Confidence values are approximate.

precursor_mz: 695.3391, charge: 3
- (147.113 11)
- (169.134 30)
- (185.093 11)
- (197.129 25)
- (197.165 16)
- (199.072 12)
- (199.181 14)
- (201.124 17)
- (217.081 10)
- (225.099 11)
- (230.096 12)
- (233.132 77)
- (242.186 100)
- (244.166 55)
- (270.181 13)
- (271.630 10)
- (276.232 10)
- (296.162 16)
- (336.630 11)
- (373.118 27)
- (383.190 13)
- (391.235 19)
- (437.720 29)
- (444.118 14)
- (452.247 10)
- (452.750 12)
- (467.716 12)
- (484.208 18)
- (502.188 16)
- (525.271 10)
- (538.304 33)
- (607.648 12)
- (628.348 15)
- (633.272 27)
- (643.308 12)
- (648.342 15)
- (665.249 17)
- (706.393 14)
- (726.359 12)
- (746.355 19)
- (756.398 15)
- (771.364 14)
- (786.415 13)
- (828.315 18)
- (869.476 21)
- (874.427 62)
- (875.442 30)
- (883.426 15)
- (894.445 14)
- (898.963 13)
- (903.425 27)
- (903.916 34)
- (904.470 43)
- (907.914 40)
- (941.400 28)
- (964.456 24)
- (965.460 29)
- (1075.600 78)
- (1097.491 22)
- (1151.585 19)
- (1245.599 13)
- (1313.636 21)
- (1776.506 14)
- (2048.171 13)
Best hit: [Carbamidomethyl]-VLGFC[Carbamidomethyl]HYYLPEEQFPK
Estimated probability: 75%
Could also be: n/a
Measured neutral mass: 2082.995 Da
What each peak is: y1 147.11, y2 244.17, y3 391.24, y5 648.34, y7 874.43, y7^2 437.72, y10 1313.64, y14^2 907.91, y15^2 964.46, y15^3 643.31, b2 270.18, b6 771.36, b7^2 467.72, b8 1097.49, a2 242.19, int(GFC[Carbamidomethyl]H) 502.19

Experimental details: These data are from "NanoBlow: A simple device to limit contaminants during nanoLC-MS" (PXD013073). Derived from Mus musculus. Sample conditions: material: brain tryptic digest; dose: 100 ng peptide injected. Proteins were subjected to digestion with trypsin. Precursors were fragmented using HCD; instrument: Q Exactive.